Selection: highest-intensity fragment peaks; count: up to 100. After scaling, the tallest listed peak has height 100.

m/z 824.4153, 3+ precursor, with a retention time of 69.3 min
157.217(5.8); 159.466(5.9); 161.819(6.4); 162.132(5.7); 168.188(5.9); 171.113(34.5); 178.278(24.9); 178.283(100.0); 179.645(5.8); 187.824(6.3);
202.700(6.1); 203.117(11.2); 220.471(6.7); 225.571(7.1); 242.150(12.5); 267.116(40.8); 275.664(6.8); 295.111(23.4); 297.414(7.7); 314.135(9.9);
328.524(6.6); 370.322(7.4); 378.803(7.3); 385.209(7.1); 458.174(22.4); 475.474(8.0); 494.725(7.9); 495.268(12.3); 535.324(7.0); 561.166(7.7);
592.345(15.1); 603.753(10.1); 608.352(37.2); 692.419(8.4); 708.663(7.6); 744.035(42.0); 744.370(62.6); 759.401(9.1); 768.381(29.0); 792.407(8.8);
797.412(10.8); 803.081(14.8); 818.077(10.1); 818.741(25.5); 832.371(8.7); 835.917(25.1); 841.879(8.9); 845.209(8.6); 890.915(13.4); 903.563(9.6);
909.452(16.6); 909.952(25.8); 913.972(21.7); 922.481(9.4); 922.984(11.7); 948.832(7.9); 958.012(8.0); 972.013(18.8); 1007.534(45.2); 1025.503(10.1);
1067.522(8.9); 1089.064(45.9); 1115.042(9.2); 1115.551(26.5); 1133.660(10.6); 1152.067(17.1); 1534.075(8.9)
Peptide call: M(ox)FYAVQQSEHTETLVVGLFQK
Match confidence: 99%
Modifications: oxidation on M1 | Theoretical neutral mass: 2470.2202 Da | Error: +1.5 ppm | Intensity explained: 32% | Bond coverage: 10 of 20 | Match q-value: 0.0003 | Protein: Probable cytosol aminopeptidase (pepA, O32106) | Location: 1-21 | Species: Bacillus subtilis | Observed mass: 2470.224 Da | Stretches of unproven order: M1-F2, Q6-T11, E12-T13, L14-V15, F19-K21
Fragment annotation: y4 = 535.324; y5 = 592.345; y8 = 903.563; y10 = 1133.660; y16(2+) = 922.481; y17(2+) = 972.013; y18(2+) = 1007.534; y19(2+) = 1089.064; b2 = 295.111; b3 = 458.174; b15(2+) = 890.915; b18(2+) = 1025.503; y16-17(2+) = 913.972; b14-18(2+) = 832.371; a2 = 267.116; precursor-64(3+) = 803.081; precursor-17(3+) = 818.741; y16(2+) iso1 = 922.984

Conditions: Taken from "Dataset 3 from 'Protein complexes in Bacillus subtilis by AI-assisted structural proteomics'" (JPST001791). This one is from Bacillus subtilis subsp. subtilis str. 168. Experimental condition: strain: 168; material: cells, soluble proteome; treatment: in-cell crosslinking with DSSO; extract: crosslinked peptides enriched by cation exchange and size exclusion chromatography. Peptides were produced with trypsin as the protease. The instrument was Orbitrap Fusion Lumos.